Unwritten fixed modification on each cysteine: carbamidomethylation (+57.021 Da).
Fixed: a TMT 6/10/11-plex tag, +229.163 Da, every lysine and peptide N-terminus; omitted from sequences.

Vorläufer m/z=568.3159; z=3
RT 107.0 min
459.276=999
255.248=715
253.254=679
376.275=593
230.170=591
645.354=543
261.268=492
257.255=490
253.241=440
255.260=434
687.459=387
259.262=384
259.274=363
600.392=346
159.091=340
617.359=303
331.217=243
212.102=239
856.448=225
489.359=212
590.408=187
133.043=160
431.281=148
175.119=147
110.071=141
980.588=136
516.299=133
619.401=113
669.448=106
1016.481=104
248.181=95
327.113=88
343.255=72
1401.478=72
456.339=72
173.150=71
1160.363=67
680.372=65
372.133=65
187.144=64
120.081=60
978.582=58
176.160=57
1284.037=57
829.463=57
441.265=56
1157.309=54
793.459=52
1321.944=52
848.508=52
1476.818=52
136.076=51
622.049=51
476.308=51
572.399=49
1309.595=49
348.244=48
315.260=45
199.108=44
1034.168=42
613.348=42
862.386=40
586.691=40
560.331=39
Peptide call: TQWPNCPTIK - firm
Modified residues: only the fixed ones | Formula: C71[13C]8H125N17[15N]2O20S | Bond coverage: 8 of 9 | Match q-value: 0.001 | Protein: Cathepsin B-like cysteine proteinase (MGAL_10B076451, A0A8B6DHE3) | Species: Mytilus galloprovincialis | Precursor neutral mass: 1701.926 Da | Residues whose order the peaks leave open: P4-N5
Matched peaks:
459.276=999 "b2+"
255.248=715 "unknown"
253.254=679 "unknown"
376.275=593 "y1+"
230.170=591 "intact tag"
645.354=543 "b3+"
261.268=492 "unknown"
257.255=490 "unknown"
253.241=440 "unknown"
255.260=434 "unknown"
687.459=387 "y4+"
259.262=384 "unknown"
259.274=363 "unknown"
600.392=346 "unknown"
159.091=340 "Imm-W"
617.359=303 "a3+"
331.217=243 "b1+"
212.102=239 "unknown"
856.448=225 "b5+"
489.359=212 "y2+"
590.408=187 "y3+"
133.043=160 "Imm-C(cam)"
431.281=148 "a2+"
175.119=147 "unknown"
110.071=141 "unknown"
980.588=136 "unknown"
516.299=133 "unknown"
619.401=113 "unknown"
669.448=106 "y4-H2O+"
1016.481=104 "b6+"
248.181=95 "unknown"
327.113=88 "unknown"
343.255=72 "unknown"
1401.478=72 "unknown"
456.339=72 "unknown"
173.150=71 "unknown"
1160.363=67 "unknown"
680.372=65 "unknown"
372.133=65 "int PNC"
187.144=64 "unknown"
120.081=60 "unknown"
978.582=58 "unknown"
176.160=57 "unknown"
1284.037=57 "unknown"
829.463=57 "unknown"
441.265=56 "b2-H2O+"
1157.309=54 "unknown"
793.459=52 "unknown"
1321.944=52 "unknown"
848.508=52 "unknown"
1476.818=52 "unknown"
136.076=51 "unknown"
622.049=51 "unknown"
476.308=51 "unknown"
572.399=49 "y3-H2O+"
1309.595=49 "unknown"
348.244=48 "unknown"
315.260=45 "unknown"
199.108=44 "unknown"
1034.168=42 "unknown"
613.348=42 "unknown"
862.386=40 "unknown"
586.691=40 "unknown"
560.331=39 "unknown"

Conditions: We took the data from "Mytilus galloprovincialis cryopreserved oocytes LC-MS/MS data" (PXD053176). Species: Mytilus galloprovincialis. The peptides come from proteins digested with trypsin. Which instrument? LTQ Orbitrap Elite.